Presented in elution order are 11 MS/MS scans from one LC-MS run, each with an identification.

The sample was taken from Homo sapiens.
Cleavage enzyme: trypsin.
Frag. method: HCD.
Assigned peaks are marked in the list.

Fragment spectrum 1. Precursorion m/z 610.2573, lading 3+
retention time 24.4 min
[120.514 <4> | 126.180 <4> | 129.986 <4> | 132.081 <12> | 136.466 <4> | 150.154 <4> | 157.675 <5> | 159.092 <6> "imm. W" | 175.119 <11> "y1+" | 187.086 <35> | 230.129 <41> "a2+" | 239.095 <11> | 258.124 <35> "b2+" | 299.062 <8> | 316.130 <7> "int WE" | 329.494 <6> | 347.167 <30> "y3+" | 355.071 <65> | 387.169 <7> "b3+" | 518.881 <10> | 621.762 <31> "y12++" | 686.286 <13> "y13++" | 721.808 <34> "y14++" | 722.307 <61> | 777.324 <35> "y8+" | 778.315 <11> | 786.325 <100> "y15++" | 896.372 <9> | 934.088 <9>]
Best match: AWEAEHRDGSGNGDGDR
How sure: 0.90
PTMs: none | Share of listed intensity explained: 57% | Bonds covered: 7 of 16 | Protein's organism: Homo sapiens | Residues whose order the peaks leave open: A1-W2, H6-G9, S10-D14, G15-D16

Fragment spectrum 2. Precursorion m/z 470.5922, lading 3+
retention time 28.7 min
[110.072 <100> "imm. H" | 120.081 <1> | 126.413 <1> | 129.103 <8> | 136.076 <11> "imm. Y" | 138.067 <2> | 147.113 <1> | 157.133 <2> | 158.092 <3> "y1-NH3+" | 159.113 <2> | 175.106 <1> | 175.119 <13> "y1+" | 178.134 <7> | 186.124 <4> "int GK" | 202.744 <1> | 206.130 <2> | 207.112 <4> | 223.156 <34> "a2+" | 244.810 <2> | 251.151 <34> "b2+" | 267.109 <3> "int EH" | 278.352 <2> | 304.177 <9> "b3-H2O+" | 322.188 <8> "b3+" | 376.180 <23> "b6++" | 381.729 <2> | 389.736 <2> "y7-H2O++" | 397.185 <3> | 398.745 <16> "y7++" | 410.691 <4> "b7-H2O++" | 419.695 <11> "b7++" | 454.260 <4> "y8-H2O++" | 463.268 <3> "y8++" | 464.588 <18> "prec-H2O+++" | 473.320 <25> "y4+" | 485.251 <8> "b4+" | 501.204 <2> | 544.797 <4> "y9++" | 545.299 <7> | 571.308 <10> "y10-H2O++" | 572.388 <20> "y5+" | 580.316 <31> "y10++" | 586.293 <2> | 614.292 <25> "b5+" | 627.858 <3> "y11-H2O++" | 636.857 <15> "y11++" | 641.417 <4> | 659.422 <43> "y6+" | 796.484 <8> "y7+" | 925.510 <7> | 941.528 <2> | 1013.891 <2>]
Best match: HLAYEHSVGKLR
How sure: 0.99
PTMs: none | Share of listed intensity explained: 88% | Bonds covered: 9 of 11 | Protein's organism: Homo sapiens | Residues whose order the peaks leave open: G9-L11

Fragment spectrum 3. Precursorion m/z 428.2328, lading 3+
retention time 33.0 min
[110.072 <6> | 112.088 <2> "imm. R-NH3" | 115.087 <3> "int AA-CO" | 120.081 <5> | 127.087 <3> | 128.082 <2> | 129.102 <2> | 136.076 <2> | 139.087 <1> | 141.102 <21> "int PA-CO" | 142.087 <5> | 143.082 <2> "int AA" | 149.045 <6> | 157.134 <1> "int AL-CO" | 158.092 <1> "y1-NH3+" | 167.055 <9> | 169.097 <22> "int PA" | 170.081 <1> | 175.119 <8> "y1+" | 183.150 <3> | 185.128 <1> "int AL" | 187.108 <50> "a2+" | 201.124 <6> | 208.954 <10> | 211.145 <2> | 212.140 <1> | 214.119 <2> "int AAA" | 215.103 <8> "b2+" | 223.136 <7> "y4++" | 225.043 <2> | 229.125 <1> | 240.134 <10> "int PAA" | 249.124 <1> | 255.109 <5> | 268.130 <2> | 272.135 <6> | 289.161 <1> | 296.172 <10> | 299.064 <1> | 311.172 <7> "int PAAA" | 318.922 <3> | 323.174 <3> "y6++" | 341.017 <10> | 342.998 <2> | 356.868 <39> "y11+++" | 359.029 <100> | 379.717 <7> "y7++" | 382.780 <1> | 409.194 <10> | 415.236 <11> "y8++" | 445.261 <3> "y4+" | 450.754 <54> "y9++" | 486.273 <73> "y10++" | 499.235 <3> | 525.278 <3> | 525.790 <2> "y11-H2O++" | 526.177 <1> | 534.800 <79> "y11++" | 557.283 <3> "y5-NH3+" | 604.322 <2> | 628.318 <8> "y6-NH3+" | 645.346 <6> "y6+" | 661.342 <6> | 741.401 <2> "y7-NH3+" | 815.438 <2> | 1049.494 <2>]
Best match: DVPAAALAEGRGR
How sure: 0.98
PTMs: none | Share of listed intensity explained: 64% | Bonds covered: 8 of 12 | Protein's organism: Homo sapiens | Residues whose order the peaks leave open: D1-V2, A8-E9, G10-G12

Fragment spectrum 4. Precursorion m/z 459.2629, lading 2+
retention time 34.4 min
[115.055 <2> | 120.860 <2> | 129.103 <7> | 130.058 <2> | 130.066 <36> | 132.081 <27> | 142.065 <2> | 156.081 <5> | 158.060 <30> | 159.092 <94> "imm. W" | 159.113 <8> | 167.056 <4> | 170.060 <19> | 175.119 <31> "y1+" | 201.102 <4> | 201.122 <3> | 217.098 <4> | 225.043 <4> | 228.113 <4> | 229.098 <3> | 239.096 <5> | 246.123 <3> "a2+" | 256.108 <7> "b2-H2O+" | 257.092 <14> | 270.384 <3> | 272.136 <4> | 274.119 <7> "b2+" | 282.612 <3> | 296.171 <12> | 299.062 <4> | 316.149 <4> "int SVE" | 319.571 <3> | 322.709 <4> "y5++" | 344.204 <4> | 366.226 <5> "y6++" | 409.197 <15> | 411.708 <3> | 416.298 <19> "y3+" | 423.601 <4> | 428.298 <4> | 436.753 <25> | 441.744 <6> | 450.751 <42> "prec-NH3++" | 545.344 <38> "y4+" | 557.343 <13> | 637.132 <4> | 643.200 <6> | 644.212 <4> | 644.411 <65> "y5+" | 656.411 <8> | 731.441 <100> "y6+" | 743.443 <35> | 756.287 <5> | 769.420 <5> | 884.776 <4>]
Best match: WSVELKR
How sure: 0.99
PTMs: none | Share of listed intensity explained: 54% | Bonds covered: 5 of 6 | Protein's organism: Homo sapiens | Residues whose order the peaks leave open: L5-K6

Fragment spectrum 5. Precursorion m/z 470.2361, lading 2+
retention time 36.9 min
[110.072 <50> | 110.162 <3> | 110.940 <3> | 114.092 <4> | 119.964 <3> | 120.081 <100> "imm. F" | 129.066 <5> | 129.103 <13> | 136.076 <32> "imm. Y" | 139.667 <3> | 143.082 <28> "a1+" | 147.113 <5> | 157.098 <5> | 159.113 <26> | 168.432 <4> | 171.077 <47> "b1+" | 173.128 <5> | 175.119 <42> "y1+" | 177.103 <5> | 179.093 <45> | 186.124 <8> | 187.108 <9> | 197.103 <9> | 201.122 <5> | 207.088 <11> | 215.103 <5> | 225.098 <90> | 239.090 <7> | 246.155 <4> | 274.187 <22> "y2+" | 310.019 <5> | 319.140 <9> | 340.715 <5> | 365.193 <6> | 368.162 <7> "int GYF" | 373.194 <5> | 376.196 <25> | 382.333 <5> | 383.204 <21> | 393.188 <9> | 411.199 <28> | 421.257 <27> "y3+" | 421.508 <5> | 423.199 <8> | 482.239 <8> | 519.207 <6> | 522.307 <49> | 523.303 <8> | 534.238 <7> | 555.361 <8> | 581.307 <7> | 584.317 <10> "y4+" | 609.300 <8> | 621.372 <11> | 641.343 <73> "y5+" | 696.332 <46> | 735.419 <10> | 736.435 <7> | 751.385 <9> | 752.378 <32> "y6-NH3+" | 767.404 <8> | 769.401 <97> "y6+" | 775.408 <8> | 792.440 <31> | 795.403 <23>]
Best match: [+42.0106]-QQGYFVR
How sure: 0.99
PTMs: acetylation on the N-terminus | Share of listed intensity explained: 42% | Bonds covered: 6 of 6 | Protein's organism: Homo sapiens | Residues whose order the peaks leave open: none

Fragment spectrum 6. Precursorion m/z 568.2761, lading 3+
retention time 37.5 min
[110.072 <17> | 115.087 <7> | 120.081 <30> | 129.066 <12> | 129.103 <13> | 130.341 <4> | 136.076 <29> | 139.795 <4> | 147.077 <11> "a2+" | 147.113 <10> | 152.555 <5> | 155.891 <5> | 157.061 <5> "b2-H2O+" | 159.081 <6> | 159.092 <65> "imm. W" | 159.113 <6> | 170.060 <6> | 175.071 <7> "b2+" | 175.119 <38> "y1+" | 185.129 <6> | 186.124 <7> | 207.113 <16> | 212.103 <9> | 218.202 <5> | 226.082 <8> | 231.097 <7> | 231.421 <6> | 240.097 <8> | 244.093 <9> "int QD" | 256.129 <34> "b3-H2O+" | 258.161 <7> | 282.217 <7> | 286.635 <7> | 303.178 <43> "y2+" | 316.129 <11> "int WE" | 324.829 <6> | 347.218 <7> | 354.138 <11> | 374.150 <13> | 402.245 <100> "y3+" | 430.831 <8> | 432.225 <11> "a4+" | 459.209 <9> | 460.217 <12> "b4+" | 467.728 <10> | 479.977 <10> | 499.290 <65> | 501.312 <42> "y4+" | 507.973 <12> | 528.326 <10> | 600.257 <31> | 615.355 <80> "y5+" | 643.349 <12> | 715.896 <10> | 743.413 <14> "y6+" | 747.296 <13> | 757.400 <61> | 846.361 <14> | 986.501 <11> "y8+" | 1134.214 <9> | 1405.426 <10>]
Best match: SSVWEQDQQNVVQR
How sure: 0.99
PTMs: none | Share of listed intensity explained: 46% | Bonds covered: 9 of 13 | Protein's organism: Homo sapiens | Residues whose order the peaks leave open: V3-W4, E5-Q6, D7-Q8

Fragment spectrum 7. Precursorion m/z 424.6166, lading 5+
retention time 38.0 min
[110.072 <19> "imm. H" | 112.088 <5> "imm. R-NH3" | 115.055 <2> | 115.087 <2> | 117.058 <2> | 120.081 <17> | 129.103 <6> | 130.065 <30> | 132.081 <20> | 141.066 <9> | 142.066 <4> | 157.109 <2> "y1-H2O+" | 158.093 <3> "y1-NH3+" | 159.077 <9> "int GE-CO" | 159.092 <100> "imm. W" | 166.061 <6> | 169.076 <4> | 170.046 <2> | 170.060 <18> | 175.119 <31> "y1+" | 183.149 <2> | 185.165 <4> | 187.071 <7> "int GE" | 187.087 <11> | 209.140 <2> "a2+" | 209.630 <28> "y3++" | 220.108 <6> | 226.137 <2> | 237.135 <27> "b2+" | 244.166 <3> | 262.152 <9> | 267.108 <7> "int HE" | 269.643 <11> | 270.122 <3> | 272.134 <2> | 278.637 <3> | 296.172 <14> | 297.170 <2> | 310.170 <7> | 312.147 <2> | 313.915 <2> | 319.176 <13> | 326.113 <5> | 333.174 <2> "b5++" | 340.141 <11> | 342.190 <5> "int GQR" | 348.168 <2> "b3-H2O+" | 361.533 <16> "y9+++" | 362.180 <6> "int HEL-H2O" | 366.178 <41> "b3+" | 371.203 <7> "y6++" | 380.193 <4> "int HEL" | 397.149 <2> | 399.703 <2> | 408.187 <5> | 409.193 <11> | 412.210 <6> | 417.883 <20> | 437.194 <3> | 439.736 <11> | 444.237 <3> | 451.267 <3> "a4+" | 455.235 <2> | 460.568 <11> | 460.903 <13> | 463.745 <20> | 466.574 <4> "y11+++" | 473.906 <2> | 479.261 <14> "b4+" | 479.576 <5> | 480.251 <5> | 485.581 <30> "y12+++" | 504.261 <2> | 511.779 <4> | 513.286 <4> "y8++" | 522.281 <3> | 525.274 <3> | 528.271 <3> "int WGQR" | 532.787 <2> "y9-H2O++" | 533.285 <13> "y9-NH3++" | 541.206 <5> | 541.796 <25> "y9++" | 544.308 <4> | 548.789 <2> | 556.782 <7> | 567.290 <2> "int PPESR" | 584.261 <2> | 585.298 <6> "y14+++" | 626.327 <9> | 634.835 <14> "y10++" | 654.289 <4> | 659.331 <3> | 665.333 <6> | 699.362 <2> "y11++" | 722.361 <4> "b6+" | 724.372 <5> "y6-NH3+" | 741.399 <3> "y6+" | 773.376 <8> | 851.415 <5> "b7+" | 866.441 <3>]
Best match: VHELWGEWGQRPPESRR
How sure: 0.99
PTMs: none | Share of listed intensity explained: 52% | Bonds covered: 11 of 16 | Protein's organism: Homo sapiens | Residues whose order the peaks leave open: V1-H2, Q10-R11, P12-E14, S15-R16

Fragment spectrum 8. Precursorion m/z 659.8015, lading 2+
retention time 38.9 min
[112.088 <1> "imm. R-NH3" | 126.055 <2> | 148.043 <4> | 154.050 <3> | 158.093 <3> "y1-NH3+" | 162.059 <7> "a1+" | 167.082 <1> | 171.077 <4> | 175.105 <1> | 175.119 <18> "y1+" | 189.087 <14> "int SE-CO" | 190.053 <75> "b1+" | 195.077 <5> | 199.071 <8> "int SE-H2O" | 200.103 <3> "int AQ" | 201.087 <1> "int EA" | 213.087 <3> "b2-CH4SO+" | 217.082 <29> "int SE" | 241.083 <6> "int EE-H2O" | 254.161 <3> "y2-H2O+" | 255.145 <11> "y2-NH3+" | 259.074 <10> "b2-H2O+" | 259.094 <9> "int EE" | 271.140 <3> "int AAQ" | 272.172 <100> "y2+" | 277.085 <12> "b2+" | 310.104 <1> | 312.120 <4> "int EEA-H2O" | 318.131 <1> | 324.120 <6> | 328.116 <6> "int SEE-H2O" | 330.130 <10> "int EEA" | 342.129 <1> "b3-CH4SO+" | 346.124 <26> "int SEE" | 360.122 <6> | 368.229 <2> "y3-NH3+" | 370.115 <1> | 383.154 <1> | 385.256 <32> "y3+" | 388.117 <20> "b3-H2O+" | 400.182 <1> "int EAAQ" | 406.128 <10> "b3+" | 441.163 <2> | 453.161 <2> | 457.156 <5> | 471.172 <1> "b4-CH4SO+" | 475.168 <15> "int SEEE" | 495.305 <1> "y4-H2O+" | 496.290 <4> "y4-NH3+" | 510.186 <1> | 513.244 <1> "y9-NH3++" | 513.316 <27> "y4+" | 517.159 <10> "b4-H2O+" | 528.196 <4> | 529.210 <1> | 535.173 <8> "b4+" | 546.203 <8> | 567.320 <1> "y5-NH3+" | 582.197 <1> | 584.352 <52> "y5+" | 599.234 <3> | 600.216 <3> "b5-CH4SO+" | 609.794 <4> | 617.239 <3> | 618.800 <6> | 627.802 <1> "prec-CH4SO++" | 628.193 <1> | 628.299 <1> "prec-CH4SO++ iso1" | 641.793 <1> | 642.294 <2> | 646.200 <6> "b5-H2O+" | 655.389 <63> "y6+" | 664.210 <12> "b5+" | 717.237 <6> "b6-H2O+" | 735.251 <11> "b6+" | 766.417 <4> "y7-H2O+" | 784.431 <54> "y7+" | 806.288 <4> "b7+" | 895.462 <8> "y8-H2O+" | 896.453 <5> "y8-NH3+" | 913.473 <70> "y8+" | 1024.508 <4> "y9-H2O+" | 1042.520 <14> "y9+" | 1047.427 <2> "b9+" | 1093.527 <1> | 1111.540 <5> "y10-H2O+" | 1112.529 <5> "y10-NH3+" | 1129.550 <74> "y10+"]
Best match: [+42.0106]-M[+15.9949]SEEEAAQIPR
How sure: 0.99
PTMs: acetylation on the N-terminus and oxidation on M1 | Share of listed intensity explained: 92% | Bonds covered: 10 of 10 | Protein's organism: Homo sapiens | Residues whose order the peaks leave open: none

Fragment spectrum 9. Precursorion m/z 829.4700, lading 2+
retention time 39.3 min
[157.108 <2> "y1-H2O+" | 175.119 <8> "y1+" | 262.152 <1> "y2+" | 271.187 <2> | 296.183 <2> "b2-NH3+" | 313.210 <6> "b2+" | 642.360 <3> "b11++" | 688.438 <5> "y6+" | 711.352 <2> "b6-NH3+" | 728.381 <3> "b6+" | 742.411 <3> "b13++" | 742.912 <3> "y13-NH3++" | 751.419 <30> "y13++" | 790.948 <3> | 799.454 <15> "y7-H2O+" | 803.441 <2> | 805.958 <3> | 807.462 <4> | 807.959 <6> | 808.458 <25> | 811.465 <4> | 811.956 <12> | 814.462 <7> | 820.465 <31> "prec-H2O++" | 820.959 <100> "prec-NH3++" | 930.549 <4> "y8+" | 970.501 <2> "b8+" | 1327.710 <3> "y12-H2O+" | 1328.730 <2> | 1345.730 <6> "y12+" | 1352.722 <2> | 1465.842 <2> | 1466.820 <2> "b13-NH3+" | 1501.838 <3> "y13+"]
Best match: RRSQAELETLVLSR
How sure: 0.99
PTMs: none | Share of listed intensity explained: 76% | Bonds covered: 7 of 13 | Protein's organism: Homo sapiens | Residues whose order the peaks leave open: S3-E6, L7-E8, T9-V11

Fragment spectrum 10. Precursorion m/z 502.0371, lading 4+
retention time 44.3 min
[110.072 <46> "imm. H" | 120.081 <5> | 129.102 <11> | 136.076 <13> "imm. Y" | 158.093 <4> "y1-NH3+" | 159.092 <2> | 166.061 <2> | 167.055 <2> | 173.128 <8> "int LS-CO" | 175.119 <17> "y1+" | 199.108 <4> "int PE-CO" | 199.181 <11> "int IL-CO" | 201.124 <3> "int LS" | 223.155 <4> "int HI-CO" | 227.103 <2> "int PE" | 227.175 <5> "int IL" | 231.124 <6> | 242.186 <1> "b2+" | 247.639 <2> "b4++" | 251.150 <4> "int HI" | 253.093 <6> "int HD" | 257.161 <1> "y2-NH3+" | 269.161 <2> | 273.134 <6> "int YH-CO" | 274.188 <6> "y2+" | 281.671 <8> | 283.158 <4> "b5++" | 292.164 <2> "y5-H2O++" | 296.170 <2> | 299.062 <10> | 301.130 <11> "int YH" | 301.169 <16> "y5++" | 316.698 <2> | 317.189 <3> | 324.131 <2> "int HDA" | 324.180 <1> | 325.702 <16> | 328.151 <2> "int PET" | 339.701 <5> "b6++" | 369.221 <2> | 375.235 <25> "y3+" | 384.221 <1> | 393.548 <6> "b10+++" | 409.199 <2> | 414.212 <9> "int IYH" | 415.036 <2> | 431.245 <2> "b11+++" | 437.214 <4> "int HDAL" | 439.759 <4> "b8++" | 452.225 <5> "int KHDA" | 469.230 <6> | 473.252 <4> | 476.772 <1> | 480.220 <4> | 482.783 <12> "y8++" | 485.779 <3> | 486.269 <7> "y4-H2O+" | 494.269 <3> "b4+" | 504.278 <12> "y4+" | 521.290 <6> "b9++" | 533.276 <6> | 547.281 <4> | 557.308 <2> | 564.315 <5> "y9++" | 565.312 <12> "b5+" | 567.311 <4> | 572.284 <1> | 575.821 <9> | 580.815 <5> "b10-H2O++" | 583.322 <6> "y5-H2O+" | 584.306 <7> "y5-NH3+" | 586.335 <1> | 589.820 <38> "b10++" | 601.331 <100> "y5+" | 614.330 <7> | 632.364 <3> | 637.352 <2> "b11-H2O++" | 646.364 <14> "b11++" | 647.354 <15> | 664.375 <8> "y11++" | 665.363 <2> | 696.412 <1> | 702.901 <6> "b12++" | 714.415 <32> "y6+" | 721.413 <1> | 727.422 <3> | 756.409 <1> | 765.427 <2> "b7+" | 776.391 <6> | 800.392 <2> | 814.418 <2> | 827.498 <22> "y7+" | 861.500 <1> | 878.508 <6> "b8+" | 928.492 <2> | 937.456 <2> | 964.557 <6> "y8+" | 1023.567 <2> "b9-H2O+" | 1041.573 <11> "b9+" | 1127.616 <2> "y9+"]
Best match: IKHDALSIYHILPETVR
How sure: 0.99
PTMs: none | Share of listed intensity explained: 76% | Bonds covered: 14 of 16 | Protein's organism: Homo sapiens | Residues whose order the peaks leave open: I1-K2, H3-D4

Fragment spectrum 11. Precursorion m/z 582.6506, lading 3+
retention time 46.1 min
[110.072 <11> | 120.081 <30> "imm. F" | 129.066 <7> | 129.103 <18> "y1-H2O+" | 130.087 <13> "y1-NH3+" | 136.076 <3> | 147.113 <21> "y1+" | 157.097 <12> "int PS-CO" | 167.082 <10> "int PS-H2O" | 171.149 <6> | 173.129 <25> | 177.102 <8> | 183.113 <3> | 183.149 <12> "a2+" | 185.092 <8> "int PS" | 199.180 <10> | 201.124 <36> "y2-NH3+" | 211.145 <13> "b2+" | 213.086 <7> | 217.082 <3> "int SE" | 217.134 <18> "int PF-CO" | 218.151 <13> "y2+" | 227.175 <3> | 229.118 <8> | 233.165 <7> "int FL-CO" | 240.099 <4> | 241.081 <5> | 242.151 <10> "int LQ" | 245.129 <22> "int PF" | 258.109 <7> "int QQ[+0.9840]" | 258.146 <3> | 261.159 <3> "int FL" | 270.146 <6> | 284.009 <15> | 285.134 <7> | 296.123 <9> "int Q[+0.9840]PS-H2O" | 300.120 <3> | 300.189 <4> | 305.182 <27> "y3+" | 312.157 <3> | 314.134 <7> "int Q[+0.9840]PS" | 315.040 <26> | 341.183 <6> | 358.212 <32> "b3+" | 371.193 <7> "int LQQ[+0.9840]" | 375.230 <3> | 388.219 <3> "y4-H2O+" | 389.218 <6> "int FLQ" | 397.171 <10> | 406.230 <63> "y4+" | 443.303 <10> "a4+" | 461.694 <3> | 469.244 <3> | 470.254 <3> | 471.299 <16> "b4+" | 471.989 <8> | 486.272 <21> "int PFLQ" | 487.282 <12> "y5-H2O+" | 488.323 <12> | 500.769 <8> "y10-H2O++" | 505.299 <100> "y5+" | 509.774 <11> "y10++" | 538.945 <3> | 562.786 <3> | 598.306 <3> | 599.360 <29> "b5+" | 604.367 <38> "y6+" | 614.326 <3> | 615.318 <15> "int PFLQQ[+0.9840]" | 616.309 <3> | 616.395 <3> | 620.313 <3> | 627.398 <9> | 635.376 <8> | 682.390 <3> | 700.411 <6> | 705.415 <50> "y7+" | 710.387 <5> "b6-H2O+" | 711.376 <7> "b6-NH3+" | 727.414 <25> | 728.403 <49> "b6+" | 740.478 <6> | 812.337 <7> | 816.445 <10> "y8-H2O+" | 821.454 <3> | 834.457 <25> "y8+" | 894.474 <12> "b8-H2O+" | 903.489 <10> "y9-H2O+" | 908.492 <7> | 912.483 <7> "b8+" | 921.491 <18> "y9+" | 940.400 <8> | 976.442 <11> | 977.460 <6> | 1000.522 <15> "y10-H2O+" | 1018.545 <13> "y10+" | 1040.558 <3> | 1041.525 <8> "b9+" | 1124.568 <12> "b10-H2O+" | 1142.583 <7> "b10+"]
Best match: LPFLQQ[+0.9840]PSETVVTSAK
How sure: 0.90
Runners-up: LPFLQ[+0.9840]QPSETVVTSAK (0.05)
PTMs: deamidation on Q6 | Share of listed intensity explained: 73% | Bonds covered: 14 of 15 | Protein's organism: Homo sapiens | Residues whose order the peaks leave open: L1-P2